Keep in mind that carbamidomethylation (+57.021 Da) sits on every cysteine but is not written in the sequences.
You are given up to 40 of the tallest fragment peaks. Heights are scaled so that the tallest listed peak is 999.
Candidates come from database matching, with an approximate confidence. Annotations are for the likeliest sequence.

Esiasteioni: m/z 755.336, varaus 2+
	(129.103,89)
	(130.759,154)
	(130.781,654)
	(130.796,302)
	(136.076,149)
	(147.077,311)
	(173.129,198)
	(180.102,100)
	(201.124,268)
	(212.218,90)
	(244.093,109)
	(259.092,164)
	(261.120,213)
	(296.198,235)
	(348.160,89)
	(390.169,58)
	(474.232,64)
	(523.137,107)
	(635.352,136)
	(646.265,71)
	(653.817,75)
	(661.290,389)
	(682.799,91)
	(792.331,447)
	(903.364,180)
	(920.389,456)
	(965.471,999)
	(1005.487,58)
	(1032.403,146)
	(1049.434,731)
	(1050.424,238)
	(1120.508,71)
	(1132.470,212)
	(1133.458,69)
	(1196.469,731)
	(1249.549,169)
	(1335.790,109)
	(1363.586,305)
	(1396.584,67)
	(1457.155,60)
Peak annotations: 1049.434 [y8] | 1196.469 [y9] | 920.389 [y7] | 792.331 [y6] | 661.290 [y5] | 147.077 [y1] | 201.124 [b2] | 296.198 [b3-H2O] | 261.120 [y2] | 1132.470 [y9-CH4SO] | 173.129 [a2] | 903.364 [y7-NH3] | 1249.549 [b10] | 1032.403 [y8-NH3] | 244.093 [y2-NH3] | 348.160 [internal SIM[+15.9949]] | 1120.508 [b9] | 1396.584 [y11] | 1005.487 [b8] | 390.169 [internal IM[+15.9949]E]
Top candidate: ISIM[+15.9949]EQMRDENQ
Posterior probability: 99%
Mods: oxidation on M4 | Formula: C59H100N18O24S2 | Bonds covered: 11 of 11 | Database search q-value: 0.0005 | Protein: Inositol hexakisphosphate kinase 1 (IP6K1, Q92551) | Position in protein: 430-441 | Precursor neutral mass: 1508.657 Da

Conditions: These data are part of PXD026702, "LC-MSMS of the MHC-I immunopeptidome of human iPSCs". Species of origin: Homo sapiens. The study profiles MHC class I-presented peptides of human induced pluripotent stem cells to find pluripotency-associated peptides that could serve as shared tumor-specific antigens. Three iPSC lines were analysed either untreated or after interferon gamma treatment to raise MHC-I levels, each in two technical injections. The analysis was done without digesting the sample with a protease. Recorded on Q Exactive HF.